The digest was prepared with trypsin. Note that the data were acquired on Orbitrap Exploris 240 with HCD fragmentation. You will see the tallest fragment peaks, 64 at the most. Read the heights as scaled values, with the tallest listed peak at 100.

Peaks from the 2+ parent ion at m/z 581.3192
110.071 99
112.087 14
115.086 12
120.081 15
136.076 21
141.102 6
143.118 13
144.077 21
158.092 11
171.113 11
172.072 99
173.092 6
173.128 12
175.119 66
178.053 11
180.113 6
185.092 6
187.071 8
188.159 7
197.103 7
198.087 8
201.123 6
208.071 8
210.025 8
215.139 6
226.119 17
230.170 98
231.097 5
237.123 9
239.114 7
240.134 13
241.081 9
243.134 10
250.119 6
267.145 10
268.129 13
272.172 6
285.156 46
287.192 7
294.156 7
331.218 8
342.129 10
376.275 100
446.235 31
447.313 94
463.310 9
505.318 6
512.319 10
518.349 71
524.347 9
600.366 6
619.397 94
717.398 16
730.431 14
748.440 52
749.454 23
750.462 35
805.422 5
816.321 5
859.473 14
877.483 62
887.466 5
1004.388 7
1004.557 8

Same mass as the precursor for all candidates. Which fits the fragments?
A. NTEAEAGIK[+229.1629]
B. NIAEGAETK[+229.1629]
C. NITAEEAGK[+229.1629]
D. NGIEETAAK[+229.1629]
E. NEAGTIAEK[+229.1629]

Choice D, NGIEETAAK[+229.1629]. Matched b and y ions per candidate: 1 for A, 1 for B, 1 for C, 8 for D and 2 for E.

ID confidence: near certain
Labelled peaks:
| m/z | ion |
|---|---|
| 376.275 | y1 +K[+229.1629] |
| 447.313 | y2 +A |
| 518.349 | y3 +A |
| 619.397 | y4 +T |
| 748.440 | y5 +E |
| 877.483 | y6 +E |
| 172.072 | b2 +NG |
| 285.156 | b3 +I |
| 730.431 | y5-H2O |
| 859.473 | y6-H2O |
| 267.145 | b3-H2O |
| 268.129 | b3-NH3 |
| 144.077 | a2 |
| 143.118 | int(GI-CO) |
| 171.113 | int(GI) |
| 173.092 | int(TA) |
| 215.139 | int(IE-CO) |
| 231.097 | int(ET) |
| 243.134 | int(IE) |
| 230.170 | tag ion |